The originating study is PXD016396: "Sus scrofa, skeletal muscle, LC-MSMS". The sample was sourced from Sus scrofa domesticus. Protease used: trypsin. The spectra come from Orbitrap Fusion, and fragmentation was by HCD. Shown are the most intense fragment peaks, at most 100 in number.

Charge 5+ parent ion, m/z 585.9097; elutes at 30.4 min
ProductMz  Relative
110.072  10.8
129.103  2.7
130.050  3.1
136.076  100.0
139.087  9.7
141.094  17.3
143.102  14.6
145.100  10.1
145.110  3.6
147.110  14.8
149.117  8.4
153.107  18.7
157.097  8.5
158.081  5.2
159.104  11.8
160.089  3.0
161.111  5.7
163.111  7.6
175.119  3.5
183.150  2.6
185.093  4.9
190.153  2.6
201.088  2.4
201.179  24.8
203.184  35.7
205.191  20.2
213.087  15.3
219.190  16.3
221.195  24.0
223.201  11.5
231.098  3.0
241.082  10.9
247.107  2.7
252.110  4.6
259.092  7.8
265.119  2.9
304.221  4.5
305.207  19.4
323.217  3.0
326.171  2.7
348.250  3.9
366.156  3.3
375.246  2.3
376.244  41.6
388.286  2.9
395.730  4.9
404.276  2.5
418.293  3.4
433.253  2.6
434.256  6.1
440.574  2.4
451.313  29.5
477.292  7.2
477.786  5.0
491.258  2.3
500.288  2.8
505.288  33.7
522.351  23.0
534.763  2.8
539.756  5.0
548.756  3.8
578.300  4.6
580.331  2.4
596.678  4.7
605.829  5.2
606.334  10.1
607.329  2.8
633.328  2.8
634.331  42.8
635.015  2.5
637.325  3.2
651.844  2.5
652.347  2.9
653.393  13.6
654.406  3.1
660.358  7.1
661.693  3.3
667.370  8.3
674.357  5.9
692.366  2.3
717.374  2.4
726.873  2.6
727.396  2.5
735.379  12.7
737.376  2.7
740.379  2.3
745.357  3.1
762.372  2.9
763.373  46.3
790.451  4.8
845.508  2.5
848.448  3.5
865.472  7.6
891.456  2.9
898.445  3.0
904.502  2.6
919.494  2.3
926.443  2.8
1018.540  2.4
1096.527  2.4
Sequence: (+304.21)-AEEEYPDLSK(+304.21)HNNHMAK(+304.21)
Estimated confidence: almost certain, 99%
Alternatives: -
Monoisotopic mass: 2924.5219 Da | Precursor error: -3.3 ppm | Share of listed intensity explained: 51% | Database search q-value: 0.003 | Protein: Creatine kinase M-type (CKM, Q5XLD3) | Residues: 16-32 | Measured neutral mass: 2924.512 Da | Residues the ladder does not order: L8-K10
Interpreted peaks: immonium H at 110.07 | immonium Y at 136.08 | PD-CO internal at 185.09 | PD internal at 213.09 | EE-CO internal at 231.10 | EE-H2O internal at 241.08 | HN internal at 252.11 | EE internal at 259.09 | PDL internal at 326.17 | a1 at 348.25 | b1 at 376.24 | y4++ at 395.73 | y1 at 451.31 | a2 at 477.29 | b2 at 505.29 | y2 at 522.35 | y7++ at 578.30 | y10+++ at 596.68 | a3 at 606.33 | b3 at 634.33 | y11+++ at 635.02 | y3 at 653.39 | y12+++ at 667.37 | a4 at 735.38 | b4-H2O at 745.36 | b4 at 763.37 | y4 at 790.45 | a5 at 898.45 | y5 at 904.50 | b5 at 926.44 | y6 at 1018.54